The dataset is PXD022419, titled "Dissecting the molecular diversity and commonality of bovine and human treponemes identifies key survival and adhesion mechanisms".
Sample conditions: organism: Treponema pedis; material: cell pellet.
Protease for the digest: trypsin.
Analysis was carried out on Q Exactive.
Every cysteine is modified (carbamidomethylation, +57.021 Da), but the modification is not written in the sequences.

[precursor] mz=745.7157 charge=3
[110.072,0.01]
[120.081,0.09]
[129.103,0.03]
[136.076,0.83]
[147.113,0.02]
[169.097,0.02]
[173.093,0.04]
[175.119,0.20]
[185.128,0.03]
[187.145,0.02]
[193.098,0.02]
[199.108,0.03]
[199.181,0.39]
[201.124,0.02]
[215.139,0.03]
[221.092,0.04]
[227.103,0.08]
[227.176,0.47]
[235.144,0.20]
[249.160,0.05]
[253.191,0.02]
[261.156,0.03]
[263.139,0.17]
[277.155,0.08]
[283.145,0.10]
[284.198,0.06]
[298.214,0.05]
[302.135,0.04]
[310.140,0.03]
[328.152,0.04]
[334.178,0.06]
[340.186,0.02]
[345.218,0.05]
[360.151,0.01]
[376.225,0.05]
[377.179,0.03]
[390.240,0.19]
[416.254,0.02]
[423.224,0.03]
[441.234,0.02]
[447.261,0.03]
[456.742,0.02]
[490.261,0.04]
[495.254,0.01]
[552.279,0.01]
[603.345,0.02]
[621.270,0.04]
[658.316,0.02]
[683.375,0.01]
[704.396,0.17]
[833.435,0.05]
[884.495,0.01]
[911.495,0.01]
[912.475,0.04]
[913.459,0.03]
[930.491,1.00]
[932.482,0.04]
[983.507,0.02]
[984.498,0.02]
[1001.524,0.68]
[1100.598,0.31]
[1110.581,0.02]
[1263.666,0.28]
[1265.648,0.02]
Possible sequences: {"YGYVTAEIANEIIDSHVVNK": "fairly confident"}
Modifications: none
Error: +1.5 ppm
Matched intensity: 15%
Cleavages seen: 4 of 19
Residues whose order the peaks leave open: Y1-G2, Y3-I12, I13-V18
Peak identities: imm H (110.072); y1-18 (129.103); imm Y (136.076); y1 (147.113); a2 (193.098); b2 (221.092); y2 (261.156); y8 (911.495)
Another precursor seems to contribute: LLYVAPETLLSDR, charge 2, m/z 745.42; its peaks: y1 (175.119); b2 (227.176); y3 (377.179); b3 (390.240); y4 (490.261); y5 (603.345); y6 (704.396); y7 (833.435); y8 (930.491); y9 (1001.524); y10 (1100.598); y11 (1263.666)